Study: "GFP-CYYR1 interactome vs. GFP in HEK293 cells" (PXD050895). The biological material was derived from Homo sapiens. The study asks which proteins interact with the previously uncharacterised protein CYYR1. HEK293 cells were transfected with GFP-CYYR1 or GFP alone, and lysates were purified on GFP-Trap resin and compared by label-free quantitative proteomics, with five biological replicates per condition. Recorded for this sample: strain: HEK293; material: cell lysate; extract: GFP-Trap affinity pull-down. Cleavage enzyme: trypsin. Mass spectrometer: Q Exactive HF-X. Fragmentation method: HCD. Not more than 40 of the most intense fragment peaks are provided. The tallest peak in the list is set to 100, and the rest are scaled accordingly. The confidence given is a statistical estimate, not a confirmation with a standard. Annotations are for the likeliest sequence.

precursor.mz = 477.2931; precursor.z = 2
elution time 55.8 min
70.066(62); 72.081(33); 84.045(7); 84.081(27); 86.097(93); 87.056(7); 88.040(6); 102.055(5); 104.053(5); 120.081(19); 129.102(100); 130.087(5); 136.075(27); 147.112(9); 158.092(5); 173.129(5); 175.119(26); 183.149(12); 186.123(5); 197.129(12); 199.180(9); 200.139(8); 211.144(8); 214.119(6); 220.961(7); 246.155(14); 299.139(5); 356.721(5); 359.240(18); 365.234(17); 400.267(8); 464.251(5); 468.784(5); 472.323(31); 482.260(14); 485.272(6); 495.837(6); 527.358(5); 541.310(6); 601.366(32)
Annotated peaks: 84.045 a_1, 84.081 immonium K-NH3, 86.097 immonium L/I, 102.055 immonium E, 158.092 y_1-NH3, 175.119 y_1, 197.129 a_2, 246.155 y_2, 356.721 y_6-NH3++, 359.240 y_3, 365.234 y_6++, 464.251 b_4-H2O, 472.323 y_4, 482.260 b_4, 601.366 y_5
Peptide call: [Gln->pyro-Glu]-QLKEILAR [0.99]
Elemental formula: C43H76N12O12 | Share of listed intensity explained: 45% | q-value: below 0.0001 | Neutral mass: 952.572 Da